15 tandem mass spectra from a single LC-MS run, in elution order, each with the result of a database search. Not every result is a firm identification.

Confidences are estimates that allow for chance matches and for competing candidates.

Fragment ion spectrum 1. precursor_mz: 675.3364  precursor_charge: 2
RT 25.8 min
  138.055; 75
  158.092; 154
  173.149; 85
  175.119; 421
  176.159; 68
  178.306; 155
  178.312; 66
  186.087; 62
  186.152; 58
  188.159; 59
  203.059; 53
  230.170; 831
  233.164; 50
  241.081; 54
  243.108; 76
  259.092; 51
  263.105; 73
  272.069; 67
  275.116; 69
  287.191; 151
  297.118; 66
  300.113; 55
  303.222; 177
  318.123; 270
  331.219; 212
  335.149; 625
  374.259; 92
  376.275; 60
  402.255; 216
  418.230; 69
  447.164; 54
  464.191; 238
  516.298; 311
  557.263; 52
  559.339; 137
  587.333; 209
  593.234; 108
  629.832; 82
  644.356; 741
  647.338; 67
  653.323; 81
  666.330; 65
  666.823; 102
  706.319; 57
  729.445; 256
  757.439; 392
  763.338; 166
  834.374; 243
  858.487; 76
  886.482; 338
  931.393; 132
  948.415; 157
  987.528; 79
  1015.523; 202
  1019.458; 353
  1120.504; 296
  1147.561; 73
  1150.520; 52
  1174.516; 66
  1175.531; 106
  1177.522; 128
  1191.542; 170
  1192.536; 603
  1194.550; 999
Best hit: (+229.16)-TANAGIEEC(+57.02)R
Estimated probability: 99%
Next best: none
Measured neutral mass: 1348.658 Da
Identified fragments:
175.119: y1
335.149: y2
464.191: y3
593.234: y4
706.319: y5
763.338: y6
834.374: y7
948.415: y8
1019.458: y9
331.219: b1
402.255: b2
516.298: b3
587.333: b4
644.356: b5
757.439: b6
886.482: b7
1015.523: b8
158.092: y1-17
318.123: y2-17
447.164: y3-17
931.393: y8-17
303.222: a1
374.259: a2
559.339: a4
729.445: a6
858.487: a7
987.528: a8
666.330: p-18^2
666.823: p-17^2
186.087: internal AN
241.081: internal EE-18
243.108: internal NAG
259.092: internal EE
230.170: intact tag

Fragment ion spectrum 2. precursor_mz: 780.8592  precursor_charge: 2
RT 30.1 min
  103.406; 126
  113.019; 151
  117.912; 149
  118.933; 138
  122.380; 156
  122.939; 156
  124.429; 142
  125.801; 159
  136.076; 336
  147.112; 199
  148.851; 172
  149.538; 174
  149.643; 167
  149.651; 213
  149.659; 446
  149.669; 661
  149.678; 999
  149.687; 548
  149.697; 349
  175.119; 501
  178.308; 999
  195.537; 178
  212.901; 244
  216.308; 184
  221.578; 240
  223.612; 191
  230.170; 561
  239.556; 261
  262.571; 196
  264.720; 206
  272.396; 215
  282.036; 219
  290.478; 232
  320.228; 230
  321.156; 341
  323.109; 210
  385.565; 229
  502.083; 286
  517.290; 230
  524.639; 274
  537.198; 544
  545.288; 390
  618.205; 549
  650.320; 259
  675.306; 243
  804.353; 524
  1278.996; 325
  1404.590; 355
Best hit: (+229.16)-NNSPDESSYYR
Estimated probability: 80%
Next best: none
Measured neutral mass: 1559.704 Da
Identified fragments:
175.119: y1
675.306: y5
804.353: y6
545.288: b3
321.156: y2-17
517.290: a3
136.076: imm Y
230.170: intact tag

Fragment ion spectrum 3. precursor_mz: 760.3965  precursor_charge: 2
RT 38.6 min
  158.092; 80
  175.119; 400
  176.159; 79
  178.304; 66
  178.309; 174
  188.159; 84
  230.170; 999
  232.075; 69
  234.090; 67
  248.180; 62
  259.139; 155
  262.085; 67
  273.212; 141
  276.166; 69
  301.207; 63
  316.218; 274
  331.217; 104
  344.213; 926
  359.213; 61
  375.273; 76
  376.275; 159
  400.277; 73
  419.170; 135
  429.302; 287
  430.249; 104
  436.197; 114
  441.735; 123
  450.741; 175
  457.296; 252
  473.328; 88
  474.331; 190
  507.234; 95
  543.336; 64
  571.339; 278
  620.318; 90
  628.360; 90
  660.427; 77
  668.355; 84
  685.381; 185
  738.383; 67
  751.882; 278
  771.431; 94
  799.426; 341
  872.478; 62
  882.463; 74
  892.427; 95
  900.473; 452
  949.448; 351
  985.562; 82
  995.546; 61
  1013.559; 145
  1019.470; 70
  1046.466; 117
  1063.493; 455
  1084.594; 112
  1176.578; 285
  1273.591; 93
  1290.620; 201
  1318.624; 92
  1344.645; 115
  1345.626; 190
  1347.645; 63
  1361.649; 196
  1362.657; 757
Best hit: (+229.16)-NINGGNTLAC(+57.02)TR
Estimated probability: 99%
Next best: none
Protein: Succinate dehydrogenase [ubiquinone] iron-sulfur subunit, mitochondrial (Sdhb, Q9CQA3) | Measured neutral mass: 1518.778 Da
Identified fragments:
175.119: y1
276.166: y2
436.197: y3
507.234: y4
620.318: y5
892.427: y8
949.448: y9
1063.493: y10
1176.578: y11
344.213: b1
457.296: b2
571.339: b3
628.360: b4
685.381: b5
799.426: b6
900.473: b7
1013.559: b8
1084.594: b9
158.092: y1-17
259.139: y2-17
419.170: y3-17
1046.466: y10-17
668.355: b5-17
882.463: b7-18
995.546: b8-18
316.218: a1
429.302: a2
771.431: a6
872.478: a7
985.562: a8
751.882: p-17^2
232.075: internal AC(+57.02)
234.090: internal C(+57.02)T-28
262.085: internal C(+57.02)T
230.170: intact tag

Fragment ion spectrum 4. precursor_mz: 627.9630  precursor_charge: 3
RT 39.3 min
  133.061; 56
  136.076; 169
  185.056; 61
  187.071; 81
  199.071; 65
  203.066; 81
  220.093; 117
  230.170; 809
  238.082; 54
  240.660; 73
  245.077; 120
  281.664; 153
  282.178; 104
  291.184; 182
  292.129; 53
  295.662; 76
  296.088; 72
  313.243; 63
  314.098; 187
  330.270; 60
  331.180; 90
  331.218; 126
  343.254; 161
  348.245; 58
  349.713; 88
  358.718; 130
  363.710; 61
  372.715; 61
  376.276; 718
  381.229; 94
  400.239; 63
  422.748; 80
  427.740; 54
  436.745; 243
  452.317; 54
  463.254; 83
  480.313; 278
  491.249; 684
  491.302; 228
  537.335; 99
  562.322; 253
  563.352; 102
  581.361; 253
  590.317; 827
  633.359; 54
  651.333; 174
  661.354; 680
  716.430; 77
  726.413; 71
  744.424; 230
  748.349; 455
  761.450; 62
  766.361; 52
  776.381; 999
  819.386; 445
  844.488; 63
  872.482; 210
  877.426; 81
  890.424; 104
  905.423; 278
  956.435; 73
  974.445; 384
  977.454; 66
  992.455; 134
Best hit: (+229.16)-TC(+57.02)VADESAAN(-17.03)C(+57.02)DK(+229.16)
Estimated probability: 75%
Next best: none
Measured neutral mass: 1880.867 Da
Identified fragments:
376.276: y1
491.302: y2
651.333: y3
748.349: y4
819.386: y5
890.424: y6
977.454: y7
331.218: b1
491.249: b2
590.317: b3
661.354: b4
776.381: b5
905.423: b6
992.455: b7
974.445: b7-18
463.254: a2
562.322: a3
633.359: a4
877.426: a6
187.071: internal AD
245.077: internal DE
230.170: intact tag

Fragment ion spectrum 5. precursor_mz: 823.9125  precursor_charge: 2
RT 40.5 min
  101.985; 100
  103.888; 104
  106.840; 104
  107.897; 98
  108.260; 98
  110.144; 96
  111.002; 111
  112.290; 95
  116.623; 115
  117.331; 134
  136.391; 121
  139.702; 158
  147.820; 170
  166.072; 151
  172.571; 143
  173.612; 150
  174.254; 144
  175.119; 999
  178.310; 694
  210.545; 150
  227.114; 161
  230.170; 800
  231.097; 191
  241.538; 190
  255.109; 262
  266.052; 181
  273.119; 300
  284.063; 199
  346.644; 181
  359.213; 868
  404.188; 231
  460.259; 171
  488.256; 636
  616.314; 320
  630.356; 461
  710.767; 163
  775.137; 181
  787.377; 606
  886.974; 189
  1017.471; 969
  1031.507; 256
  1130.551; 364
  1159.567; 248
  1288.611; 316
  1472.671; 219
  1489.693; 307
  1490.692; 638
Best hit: (+229.16)-EEQGNTELINDR
Estimated probability: 99%
Next best: none
Protein: Myosin-9 (Myh9, Q8VDD5) | Measured neutral mass: 1645.810 Da
Identified fragments:
175.119: y1
404.188: y3
630.356: y5
1031.507: y9
1159.567: y10
1288.611: y11
359.213: b1
488.256: b2
616.314: b3
787.377: b5
1017.471: b7
1130.551: b8
273.119: y2-17
460.259: a2
231.097: internal TE
230.170: intact tag

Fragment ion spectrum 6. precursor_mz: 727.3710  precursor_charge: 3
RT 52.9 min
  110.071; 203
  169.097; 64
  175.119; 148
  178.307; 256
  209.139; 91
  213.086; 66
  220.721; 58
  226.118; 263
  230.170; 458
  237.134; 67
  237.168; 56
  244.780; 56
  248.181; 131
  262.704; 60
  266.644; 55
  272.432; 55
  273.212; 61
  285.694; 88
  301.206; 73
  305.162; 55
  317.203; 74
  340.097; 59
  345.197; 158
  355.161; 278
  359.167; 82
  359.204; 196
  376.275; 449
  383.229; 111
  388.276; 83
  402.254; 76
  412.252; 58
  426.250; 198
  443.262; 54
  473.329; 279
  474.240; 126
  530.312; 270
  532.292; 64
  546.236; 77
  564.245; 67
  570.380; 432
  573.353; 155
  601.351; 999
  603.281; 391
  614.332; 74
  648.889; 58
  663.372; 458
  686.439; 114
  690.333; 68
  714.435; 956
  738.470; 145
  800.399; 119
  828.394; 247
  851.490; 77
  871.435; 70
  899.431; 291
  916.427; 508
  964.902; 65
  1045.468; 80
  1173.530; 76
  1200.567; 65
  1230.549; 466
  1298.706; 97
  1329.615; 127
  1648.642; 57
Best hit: (+229.16)-ATQAIHVGQEPEQWNSR
Estimated probability: 99%
Next best: none
Protein: Cystathionine gamma-lyase (Cth, Q8VCN5) | Measured neutral mass: 2179.091 Da
Identified fragments:
175.119: y1
690.333: y5
916.427: y7
1045.468: y8
1173.530: y9
1230.549: y10
1329.615: y11
301.206: b1
402.254: b2
530.312: b3
601.351: b4
714.435: b5
851.490: b6
426.250: b6^2
359.167: y3-17
273.212: a1
573.353: a4
686.439: a5
355.161: internal QEP
110.071: imm H
230.170: intact tag

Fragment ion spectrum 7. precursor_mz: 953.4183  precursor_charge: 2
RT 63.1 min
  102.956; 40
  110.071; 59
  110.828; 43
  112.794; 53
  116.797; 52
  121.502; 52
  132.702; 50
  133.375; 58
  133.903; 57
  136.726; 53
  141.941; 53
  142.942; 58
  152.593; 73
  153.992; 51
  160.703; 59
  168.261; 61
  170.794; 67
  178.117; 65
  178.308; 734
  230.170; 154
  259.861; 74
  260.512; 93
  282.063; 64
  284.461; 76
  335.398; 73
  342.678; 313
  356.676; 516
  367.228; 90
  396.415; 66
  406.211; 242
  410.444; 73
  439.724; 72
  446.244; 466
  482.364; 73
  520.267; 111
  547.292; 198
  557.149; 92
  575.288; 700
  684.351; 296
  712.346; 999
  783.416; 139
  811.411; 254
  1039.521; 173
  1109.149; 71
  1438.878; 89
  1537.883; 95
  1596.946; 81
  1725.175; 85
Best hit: (+229.16)-TDEHVIDQGDDGDNF
Estimated probability: 70%
Next best: none
Measured neutral mass: 1904.822 Da
Identified fragments:
446.244: b2
575.288: b3
712.346: b4
811.411: b5
1039.521: b7
520.267: b7^2
547.292: a3
684.351: a4
783.416: a5
110.071: imm H
230.170: intact tag

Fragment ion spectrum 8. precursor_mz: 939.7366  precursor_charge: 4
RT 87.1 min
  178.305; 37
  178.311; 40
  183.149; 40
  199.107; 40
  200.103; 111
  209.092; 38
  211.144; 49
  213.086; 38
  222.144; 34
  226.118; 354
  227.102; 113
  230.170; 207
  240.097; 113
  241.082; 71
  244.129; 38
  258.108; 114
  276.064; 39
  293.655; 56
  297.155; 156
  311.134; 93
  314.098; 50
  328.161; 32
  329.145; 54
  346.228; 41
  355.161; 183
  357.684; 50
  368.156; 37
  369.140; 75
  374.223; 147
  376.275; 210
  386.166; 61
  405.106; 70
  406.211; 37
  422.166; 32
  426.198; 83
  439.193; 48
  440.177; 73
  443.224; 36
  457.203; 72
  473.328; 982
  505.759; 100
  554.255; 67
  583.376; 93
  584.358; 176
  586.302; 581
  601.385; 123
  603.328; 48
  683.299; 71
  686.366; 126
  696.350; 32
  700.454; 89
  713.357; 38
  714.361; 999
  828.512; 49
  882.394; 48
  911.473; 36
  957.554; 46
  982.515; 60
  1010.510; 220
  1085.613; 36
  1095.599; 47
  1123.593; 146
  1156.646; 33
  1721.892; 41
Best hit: (+229.16)-GSPDQPQALPLPEQAQEQAQEQAQEQVQPK(+229.16)
Estimated probability: 90%
Next best: none
Protein: Apolipoprotein A-IV (Apoa4, P06728) | Measured neutral mass: 3754.917 Da
Identified fragments:
376.275: y1
473.328: y2
601.385: y3
700.454: y4
828.512: y5
957.554: y6
1085.613: y7
1156.646: y8
374.223: b2
586.302: b4
714.361: b5
1010.510: b8
1123.593: b9
583.376: y3-18
584.358: y3-17
696.350: b5-18
346.228: a2
686.366: a5
982.515: a8
1095.599: a9
183.149: internal LP-28
199.107: internal PE-28
200.103: internal QA
209.092: internal PE-18
211.144: internal LP
213.086: internal PD
226.118: internal QP
227.102: internal PE
240.097: internal EQ-18
258.108: internal EQ
297.155: internal PQA
311.134: internal EQA-18
328.161: internal QAQ
329.145: internal EQA
355.161: internal PEQ
368.156: internal QEQ-18
386.166: internal QEQ
426.198: internal PEQA
457.203: internal EQAQ
554.255: internal PEQAQ
683.299: internal PEQAQE
230.170: intact tag

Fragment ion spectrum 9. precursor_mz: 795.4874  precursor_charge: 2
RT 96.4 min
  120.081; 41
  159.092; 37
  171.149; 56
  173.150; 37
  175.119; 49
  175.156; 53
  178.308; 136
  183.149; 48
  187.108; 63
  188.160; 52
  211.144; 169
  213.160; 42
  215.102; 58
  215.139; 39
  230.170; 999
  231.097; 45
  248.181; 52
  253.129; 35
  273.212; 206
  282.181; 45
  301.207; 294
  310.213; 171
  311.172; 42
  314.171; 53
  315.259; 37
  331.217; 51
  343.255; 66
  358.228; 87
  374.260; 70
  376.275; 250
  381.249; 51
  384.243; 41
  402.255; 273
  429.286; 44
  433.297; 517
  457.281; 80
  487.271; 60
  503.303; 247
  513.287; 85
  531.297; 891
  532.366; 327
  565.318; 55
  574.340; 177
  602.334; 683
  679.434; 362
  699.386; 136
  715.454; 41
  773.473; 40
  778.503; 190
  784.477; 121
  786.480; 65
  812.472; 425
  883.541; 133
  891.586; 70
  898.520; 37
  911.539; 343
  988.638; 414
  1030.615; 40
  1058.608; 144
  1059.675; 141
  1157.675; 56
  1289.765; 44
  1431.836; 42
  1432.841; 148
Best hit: (+229.16)-ATEAPLVFVGK(+229.16)
Estimated probability: 99%
Next best: none
Protein: Cytosol aminopeptidase (Lap3, Q9CPY7) | Measured neutral mass: 1588.960 Da
Identified fragments:
376.275: y1
433.297: y2
532.366: y3
679.434: y4
778.503: y5
891.586: y6
988.638: y7
1059.675: y8
1289.765: y10
301.207: b1
402.255: b2
531.297: b3
602.334: b4
699.386: b5
812.472: b6
911.539: b7
1058.608: b8
1157.675: b9
384.243: b2-18
513.287: b3-18
273.212: a1
374.260: a2
503.303: a3
574.340: a4
784.477: a6
883.541: a7
1030.615: a8
786.480: p-18^2
183.149: internal PL-28
211.144: internal PL
213.160: internal LV
231.097: internal TE
282.181: internal APL
310.213: internal PLV
381.249: internal APLV
457.281: internal PLVF
120.081: imm F
230.170: intact tag

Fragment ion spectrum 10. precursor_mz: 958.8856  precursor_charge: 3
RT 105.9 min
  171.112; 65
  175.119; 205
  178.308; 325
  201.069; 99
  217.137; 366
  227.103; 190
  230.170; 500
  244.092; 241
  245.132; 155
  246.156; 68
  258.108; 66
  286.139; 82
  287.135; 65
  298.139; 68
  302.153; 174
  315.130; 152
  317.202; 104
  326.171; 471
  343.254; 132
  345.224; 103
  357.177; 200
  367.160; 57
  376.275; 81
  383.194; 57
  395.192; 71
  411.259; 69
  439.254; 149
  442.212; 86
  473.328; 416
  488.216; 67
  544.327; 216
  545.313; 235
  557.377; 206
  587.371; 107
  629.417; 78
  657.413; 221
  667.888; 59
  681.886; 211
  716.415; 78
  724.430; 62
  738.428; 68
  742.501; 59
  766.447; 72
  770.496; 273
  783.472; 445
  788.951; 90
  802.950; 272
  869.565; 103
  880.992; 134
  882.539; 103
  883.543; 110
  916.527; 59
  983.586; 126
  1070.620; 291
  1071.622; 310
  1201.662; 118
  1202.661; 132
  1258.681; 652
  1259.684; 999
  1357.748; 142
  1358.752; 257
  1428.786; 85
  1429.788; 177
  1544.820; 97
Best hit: (+229.16)-SIDFK(+229.16)PSEIEVGVVTVENPK(+229.16)
Estimated probability: 99%
Next best: none
Protein: Proteasome subunit alpha type-6 (Psma6, Q9QUM9) | Measured neutral mass: 2873.635 Da
Identified fragments:
376.275: y1
473.328: y2
587.371: y3
716.415: y4
916.527: y6
317.202: b1
545.313: b3
681.886: b8^2
738.428: b9^2
802.950: b10^2
880.992: b12^2
1201.662: b18^2
230.170: intact tag

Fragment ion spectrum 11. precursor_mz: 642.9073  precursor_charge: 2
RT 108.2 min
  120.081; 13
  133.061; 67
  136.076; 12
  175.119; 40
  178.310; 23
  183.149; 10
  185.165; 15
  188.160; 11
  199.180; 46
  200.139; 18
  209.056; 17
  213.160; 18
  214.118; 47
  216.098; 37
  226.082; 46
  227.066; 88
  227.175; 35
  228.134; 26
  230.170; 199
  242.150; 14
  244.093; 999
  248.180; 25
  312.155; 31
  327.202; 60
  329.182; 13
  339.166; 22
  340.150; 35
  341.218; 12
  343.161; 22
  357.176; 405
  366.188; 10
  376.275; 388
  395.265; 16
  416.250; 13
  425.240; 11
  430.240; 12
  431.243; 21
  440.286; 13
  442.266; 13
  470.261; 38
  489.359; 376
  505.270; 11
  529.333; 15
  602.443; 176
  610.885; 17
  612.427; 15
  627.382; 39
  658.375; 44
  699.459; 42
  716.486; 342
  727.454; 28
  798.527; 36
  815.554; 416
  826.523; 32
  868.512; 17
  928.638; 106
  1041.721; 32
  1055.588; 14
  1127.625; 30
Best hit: DQLIVNLLK(+229.16)
Estimated probability: 99%
Next best: none
Protein: L-lactate dehydrogenase A chain (Ldha, P06151) | Measured neutral mass: 1283.800 Da
Identified fragments:
376.275: y1
489.359: y2
602.443: y3
716.486: y4
815.554: y5
928.638: y6
1041.721: y7
244.093: b2
357.176: b3
470.261: b4
699.459: y4-17
798.527: y5-17
226.082: b2-18
227.066: b2-17
339.166: b3-18
340.150: b3-17
216.098: a2
329.182: a3
442.266: a4
185.165: internal IV-28
199.180: internal LI-28
200.139: internal NL-28
213.160: internal IV
214.118: internal VN
227.175: internal LI
228.134: internal NL
242.150: internal QL
327.202: internal IVN
341.218: internal NLL
440.286: internal LIVN
230.170: intact tag

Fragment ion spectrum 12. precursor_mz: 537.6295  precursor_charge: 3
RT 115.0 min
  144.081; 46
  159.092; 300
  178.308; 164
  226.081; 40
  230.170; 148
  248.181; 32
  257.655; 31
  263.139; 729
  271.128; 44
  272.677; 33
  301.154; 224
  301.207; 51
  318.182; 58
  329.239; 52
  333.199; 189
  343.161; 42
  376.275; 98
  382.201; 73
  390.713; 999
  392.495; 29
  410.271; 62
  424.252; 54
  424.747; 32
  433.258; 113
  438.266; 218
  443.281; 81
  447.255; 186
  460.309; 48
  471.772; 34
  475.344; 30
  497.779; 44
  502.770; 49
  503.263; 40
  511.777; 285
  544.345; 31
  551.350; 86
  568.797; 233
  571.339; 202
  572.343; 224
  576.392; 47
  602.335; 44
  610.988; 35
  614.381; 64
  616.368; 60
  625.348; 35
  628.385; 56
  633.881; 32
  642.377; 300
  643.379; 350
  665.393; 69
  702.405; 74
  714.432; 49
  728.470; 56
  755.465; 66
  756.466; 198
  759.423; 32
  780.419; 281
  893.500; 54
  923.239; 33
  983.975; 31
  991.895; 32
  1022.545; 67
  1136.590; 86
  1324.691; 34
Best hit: (+229.16)-AHLNDLENIVPF
Estimated probability: 99%
Next best: none
Protein: Microsomal glutathione S-transferase 1 (Mgst1, Q91VS7) | Measured neutral mass: 1609.867 Da
Identified fragments:
263.139: y2
301.207: b1
438.266: b2
551.350: b3
665.393: b4
333.199: b4^2
780.419: b5
390.713: b5^2
893.500: b6
447.255: b6^2
1022.545: b7
511.777: b7^2
1136.590: b8
568.797: b8^2
382.201: b5-17^2
502.770: b7-18^2
503.263: b7-17^2
410.271: a2
343.161: internal LND
424.252: internal NIVP
230.170: intact tag

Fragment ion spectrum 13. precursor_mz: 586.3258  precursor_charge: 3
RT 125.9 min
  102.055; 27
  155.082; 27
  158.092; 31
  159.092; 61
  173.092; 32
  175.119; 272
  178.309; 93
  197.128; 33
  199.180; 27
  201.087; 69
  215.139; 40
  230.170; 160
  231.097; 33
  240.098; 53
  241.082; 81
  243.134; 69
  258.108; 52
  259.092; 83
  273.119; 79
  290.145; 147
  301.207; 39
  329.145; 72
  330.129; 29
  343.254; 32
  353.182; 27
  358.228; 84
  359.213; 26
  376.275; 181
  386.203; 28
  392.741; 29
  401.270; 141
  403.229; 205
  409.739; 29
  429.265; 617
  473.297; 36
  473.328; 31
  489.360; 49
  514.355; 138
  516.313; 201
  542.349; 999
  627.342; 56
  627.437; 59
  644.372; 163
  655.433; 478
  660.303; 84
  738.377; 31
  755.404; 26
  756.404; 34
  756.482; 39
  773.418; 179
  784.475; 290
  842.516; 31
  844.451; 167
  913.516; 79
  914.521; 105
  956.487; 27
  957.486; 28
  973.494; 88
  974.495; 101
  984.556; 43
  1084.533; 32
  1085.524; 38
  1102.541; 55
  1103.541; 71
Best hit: (+229.16)-AGALLEEAEQLLDR
Estimated probability: 99%
Next best: none
Protein: T-complex protein 1 subunit epsilon (Cct5, P80316) | Measured neutral mass: 1755.956 Da
Identified fragments:
175.119: y1
290.145: y2
403.229: y3
516.313: y4
644.372: y5
773.418: y6
844.451: y7
973.494: y8
1102.541: y9
301.207: b1
358.228: b2
429.265: b3
542.349: b4
655.433: b5
784.475: b6
913.516: b7
984.556: b8
158.092: y1-17
273.119: y2-17
386.203: y3-17
627.342: y5-17
755.404: y6-18
1084.533: y9-18
401.270: a3
514.355: a4
627.437: a5
756.482: a6
173.092: internal EA-28
201.087: internal EA
215.139: internal LE-28
231.097: internal EE-28
240.098: internal EQ-18
241.082: internal EE-18
243.134: internal LE
258.108: internal EQ
259.092: internal EE
329.145: internal AEQ
330.129: internal EEA
102.055: imm E
230.170: intact tag
974.495: y8 13C
1103.541: y9 13C

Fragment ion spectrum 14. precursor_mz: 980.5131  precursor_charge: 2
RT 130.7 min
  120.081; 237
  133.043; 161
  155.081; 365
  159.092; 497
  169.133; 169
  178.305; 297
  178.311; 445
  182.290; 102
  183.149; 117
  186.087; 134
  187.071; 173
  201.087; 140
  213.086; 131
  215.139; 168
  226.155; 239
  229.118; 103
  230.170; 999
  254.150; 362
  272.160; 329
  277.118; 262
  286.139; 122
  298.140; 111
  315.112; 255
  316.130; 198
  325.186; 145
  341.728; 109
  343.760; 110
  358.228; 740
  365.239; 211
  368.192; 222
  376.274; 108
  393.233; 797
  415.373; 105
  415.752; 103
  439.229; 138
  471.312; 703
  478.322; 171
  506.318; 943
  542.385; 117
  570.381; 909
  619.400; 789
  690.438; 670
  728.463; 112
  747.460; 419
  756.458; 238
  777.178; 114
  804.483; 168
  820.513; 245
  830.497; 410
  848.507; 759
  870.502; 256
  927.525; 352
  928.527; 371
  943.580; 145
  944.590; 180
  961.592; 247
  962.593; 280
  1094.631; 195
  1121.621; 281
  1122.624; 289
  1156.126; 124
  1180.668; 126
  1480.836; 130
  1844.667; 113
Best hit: (+229.16)-QIVWNGPVGVFEWEA
Estimated probability: 99%
Next best: none
Protein: Phosphoglycerate kinase 1 (Pgk1, P09411) | Measured neutral mass: 1959.012 Da
Identified fragments:
358.228: b1
471.312: b2
570.381: b3
756.458: b4
870.502: b5
927.525: b6
1180.668: b9
201.087: y2-18
542.385: a3
728.463: a4
254.150: internal GPV
368.192: internal NGPV
120.081: imm F
159.092: imm W
230.170: intact tag
928.527: b6 13C

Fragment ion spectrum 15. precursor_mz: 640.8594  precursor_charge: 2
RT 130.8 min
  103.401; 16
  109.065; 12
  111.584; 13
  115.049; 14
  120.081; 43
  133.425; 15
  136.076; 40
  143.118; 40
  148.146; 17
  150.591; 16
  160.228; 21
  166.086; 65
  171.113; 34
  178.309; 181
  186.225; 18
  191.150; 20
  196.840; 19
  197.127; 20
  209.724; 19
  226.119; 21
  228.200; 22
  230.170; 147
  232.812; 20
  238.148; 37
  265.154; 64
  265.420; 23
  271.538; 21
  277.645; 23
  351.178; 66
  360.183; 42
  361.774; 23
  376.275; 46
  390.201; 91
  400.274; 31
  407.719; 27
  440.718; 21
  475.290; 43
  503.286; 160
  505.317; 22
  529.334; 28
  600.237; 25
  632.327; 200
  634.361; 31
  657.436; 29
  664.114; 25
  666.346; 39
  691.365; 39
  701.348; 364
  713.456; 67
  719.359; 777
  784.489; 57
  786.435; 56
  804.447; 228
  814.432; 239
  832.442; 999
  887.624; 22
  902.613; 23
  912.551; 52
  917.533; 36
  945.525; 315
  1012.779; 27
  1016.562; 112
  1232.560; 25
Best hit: (+229.16)-C(+57.02)IESLIAVF
Estimated probability: 99%
Next best: none
Protein: Protein S100-A11 (S100a11, P50543) | Measured neutral mass: 1279.704 Da
Identified fragments:
166.086: y1
265.154: y2
390.201: b1
503.286: b2
632.327: b3
719.359: b4
832.442: b5
945.525: b6
1016.562: b7
701.348: b4-18
814.432: b5-18
475.290: a2
691.365: a4
804.447: a5
917.533: a6
143.118: internal AV-28
171.113: internal AV
120.081: imm F
230.170: intact tag

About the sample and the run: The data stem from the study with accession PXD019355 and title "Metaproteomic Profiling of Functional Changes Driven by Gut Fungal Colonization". The biological material was derived from Mus musculus. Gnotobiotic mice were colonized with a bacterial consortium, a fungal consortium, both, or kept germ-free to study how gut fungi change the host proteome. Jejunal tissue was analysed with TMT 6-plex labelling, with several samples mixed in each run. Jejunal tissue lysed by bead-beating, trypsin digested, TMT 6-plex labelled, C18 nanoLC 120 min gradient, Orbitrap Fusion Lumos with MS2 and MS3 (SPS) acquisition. Sample details: material: jejunal tissue. The peptides result from digestion with trypsin. Acquired on Orbitrap Fusion Lumos with HCD.